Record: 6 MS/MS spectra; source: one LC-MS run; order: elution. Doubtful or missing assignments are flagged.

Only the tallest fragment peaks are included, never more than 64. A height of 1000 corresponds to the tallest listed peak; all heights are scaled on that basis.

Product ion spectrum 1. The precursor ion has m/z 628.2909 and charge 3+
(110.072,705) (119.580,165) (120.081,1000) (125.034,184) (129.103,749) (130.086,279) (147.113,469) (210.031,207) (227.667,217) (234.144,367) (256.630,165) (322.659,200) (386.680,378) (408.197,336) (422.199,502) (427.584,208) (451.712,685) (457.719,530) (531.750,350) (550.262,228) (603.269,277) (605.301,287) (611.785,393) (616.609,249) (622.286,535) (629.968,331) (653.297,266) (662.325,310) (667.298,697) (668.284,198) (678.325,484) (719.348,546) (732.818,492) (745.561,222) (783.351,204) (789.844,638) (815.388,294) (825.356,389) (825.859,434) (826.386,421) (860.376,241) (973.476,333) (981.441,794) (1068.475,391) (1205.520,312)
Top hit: RAETFGGFDSHQMNASK (0.99)
Calculated monoisotopic mass: 1881.8428 Da | Error: +4.3 ppm | Bonds covered: 11 of 16 | Neutral mass: 1881.851 Da
Annotated peaks: imm. H = 110.072, imm. F = 120.081, y1-H2O = 129.103, y1-NH3 = 130.086, y1 = 147.113, y2 = 234.144, b6-H2O++ = 322.659, y7++ = 408.197, y8++ = 451.712, y5 = 550.262, b11++ = 603.269, b5 = 605.301, precursor-H2O+++ = 622.286, b6 = 662.325, b12++ = 667.298, y6 = 678.325, b7 = 719.348, b13++ = 732.818, b14++ = 789.844, y7 = 815.388, b15++ = 825.356, b15++ isotope = 825.859, b16-NH3++ = 860.376, b9 = 981.441, b10 = 1068.475, b11 = 1205.520

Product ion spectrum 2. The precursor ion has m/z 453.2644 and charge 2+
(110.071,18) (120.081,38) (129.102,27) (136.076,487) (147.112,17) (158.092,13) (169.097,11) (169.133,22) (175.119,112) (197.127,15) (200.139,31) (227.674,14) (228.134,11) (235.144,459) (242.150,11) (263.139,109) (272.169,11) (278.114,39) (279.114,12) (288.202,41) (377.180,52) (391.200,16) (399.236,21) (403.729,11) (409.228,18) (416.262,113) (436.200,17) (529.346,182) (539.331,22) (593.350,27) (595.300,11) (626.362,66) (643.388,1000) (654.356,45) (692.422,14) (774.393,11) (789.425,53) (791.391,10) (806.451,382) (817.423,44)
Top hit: VYNIQIR (0.99)
Calculated monoisotopic mass: 904.5131 Da | Error: +1.3 ppm | Bonds covered: 6 of 6 | Neutral mass: 904.514 Da
Annotated peaks: imm. Y = 136.076, y1-NH3 = 158.092, y1 = 175.119, int(NI-CO) = 200.139, int(NI) = 228.134, a2 = 235.144, int(IQ) = 242.150, b2 = 263.139, int(YN) = 278.114, y2 = 288.202, b3 = 377.180, int(YNI) = 391.200, y3-NH3 = 399.236, y6++ = 403.729, y3 = 416.262, y4 = 529.346, y5-NH3 = 626.362, y5 = 643.388, y6-NH3 = 789.425, y6 = 806.451

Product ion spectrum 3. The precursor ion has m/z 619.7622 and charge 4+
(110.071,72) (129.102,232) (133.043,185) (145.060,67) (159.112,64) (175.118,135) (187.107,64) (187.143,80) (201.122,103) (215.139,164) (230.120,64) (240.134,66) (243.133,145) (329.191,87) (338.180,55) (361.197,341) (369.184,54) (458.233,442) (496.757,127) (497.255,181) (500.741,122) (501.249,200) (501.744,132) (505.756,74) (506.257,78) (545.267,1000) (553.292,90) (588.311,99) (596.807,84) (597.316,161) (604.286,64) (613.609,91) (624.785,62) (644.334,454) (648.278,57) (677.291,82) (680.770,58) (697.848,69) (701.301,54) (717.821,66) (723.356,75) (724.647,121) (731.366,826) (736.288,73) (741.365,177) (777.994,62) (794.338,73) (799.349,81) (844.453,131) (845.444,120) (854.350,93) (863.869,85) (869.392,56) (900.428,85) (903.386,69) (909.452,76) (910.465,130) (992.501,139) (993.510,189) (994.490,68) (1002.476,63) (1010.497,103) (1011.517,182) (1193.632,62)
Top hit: SGC[Carbamidomethyl]AASHFAVQEC[Carbamidomethyl]MAQHQDWR (0.90)
Calculated monoisotopic mass: 2475.0267 Da | Error: -2.8 ppm | Bonds covered: 11 of 20 | Neutral mass: 2475.020 Da
Annotated peaks: imm. H = 110.071, imm. C(cam) = 133.043, b2 = 145.060, y1 = 175.118, y2 = 361.197, y4 = 604.286, y15+++ = 648.278, y16+++ = 677.291, y10++ = 680.770, y18+++ = 724.647, y11-NH3++ = 736.288, y19+++ = 777.994, y12++ = 794.338, y6 = 869.392, y14++ = 903.386

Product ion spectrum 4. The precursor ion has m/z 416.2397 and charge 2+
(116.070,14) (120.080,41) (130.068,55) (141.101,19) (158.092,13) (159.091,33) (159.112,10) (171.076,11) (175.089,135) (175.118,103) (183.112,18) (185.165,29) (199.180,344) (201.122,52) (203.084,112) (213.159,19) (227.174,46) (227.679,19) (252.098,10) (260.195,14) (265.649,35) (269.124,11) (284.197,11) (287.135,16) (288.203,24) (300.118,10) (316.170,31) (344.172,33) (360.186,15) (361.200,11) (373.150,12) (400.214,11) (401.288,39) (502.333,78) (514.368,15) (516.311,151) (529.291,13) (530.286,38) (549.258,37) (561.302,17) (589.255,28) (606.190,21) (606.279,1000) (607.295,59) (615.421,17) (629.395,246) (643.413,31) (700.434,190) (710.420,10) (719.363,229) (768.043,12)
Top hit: MALVLER (0.55) / MADILLR (0.15) / something unlisted (0.30)
Different peptides fit this precursor.
Neutral mass: 830.465 Da
Annotated peaks (first sequence): y1-NH3 = 158.092, a2 = 175.089, y1 = 175.118, b2 = 203.084, int(ALV) = 284.197, y2-NH3 = 287.135, b3 = 316.170, y3-NH3 = 400.214, y4 = 516.311, y5 = 629.395, y6 = 700.434

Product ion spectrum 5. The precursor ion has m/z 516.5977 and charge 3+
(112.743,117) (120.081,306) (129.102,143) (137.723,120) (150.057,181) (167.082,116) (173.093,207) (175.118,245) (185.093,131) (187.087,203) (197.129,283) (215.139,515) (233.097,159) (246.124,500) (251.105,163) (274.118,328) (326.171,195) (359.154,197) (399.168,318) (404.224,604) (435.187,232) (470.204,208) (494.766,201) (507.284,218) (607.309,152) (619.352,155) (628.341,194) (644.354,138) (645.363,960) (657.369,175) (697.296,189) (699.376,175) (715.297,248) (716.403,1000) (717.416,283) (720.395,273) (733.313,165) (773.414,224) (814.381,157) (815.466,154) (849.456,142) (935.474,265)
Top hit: SWTAADTVAQITQR (0.90)
Calculated monoisotopic mass: 1546.7740 Da | Error: -1.7 ppm | Bonds covered: 6 of 13 | Neutral mass: 1546.771 Da
Annotated peaks: int(TA) = 173.093, y1 = 175.118, int(IT-H2O) = 197.129, int(IT) = 215.139, a2 = 246.124, b2 = 274.118, int(TAAD) = 359.154, y3 = 404.224, y5-NH3 = 628.341, y5 = 645.363, y6-NH3 = 699.376, b7-H2O = 715.297, y6 = 716.403, b7 = 733.313, y7 = 815.466

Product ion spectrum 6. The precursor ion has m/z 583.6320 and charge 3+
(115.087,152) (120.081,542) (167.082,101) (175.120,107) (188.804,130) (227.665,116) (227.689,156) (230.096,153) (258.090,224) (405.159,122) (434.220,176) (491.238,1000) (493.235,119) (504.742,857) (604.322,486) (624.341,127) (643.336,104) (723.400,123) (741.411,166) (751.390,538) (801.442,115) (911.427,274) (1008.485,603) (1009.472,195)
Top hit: AAVETLGVPC[Carbamidomethyl]FLGGMAR (0.90)
Calculated monoisotopic mass: 1747.8749 Da | Error: -0.4 ppm | Bonds covered: 7 of 16 | Neutral mass: 1747.874 Da
Annotated peaks: a2 = 115.087, imm. F = 120.081, y1 = 175.120, int(PC[Carbamidomethyl]-CO) = 230.096, int(PC[Carbamidomethyl]) = 258.090, int(PC[Carbamidomethyl]F) = 405.159, y4 = 434.220, y5 = 491.238, y9++ = 504.742, y6 = 604.322, b7-H2O = 624.341, b8-H2O = 723.400, b8 = 741.411, y7 = 751.390, y8 = 911.427, y9 = 1008.485

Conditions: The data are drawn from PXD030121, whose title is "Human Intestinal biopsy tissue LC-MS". Sample organism: Homo sapiens. Conditions of this sample: material: colon biopsy tissue; clinical group: severe ulcerative colitis; treatment: none (no infliximab history). The proteins underwent trypsin digestion. Instrument: Orbitrap Exploris 480, HCD.